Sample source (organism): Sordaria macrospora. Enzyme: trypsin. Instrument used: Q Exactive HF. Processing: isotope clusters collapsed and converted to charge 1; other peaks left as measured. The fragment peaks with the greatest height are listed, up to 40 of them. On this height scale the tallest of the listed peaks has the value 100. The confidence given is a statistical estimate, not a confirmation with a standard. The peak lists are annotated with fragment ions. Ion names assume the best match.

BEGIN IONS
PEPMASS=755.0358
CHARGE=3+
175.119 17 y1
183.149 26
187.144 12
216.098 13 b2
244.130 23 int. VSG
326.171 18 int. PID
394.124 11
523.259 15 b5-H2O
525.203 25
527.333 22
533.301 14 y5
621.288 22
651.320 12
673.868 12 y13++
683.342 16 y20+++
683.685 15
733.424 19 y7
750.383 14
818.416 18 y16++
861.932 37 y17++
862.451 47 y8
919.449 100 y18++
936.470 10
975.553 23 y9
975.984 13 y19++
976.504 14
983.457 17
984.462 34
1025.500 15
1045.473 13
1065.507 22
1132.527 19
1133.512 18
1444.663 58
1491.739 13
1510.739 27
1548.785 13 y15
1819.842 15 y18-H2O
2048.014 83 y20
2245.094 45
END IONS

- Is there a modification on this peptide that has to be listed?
  No, none to report.

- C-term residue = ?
  Arginine, written R.

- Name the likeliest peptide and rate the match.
  QSPIDSSSDEGGKLETVSGTIR - very likely